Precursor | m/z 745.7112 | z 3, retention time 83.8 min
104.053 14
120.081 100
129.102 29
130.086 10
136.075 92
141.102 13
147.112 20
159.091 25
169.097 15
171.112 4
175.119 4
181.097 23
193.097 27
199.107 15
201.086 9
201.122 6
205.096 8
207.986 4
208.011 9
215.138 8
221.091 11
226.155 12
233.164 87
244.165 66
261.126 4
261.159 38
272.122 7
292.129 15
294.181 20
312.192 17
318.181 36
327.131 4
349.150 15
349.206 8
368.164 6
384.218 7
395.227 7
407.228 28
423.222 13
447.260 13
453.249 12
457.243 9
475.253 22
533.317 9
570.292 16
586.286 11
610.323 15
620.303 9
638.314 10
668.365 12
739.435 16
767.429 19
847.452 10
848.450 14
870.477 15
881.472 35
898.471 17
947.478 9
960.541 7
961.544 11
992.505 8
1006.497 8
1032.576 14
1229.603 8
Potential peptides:
  HRGFLGVMPAYSAAEDALTTK: 0.90
Mods: none
Molecular formula: C99H155N27O30S
Theoretical neutral mass: 2234.1154 Da
Explained intensity: 33%
Cleavages seen: 6 of 20
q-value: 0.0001
Protein match: Ketimine reductase mu-crystallin (CRYM, A0ABI7YTM2)
Taxon: Felis catus
Neutral mass: 2234.112 Da
Fragment ions:
  104.053 imm. M
  120.081 imm. F
  129.102 y1-H2O
  130.086 y1-NH3
  136.075 imm. Y
  147.112 y1
  272.122 internal AAE
  349.206 y3
  384.218 b7^2
  668.365 b6
  739.435 a7
  767.429 b7
  870.477 a8
  898.471 b8
  1006.497 y10
  1229.603 b11
Probable second peptide in the scan: LFGYQPTIYYPK, 2+, precursor 745.39. Ions: y2 244.165, b2 261.159, b3 318.181, y3 407.228, y4 570.292, y7 881.472

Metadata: This one is from Felis catus. Sample conditions: material: brain tissue; health: healthy. Proteolysis was carried out with trypsin. The instrument in this experiment was Q Exactive HF; ions were fragmented by HCD.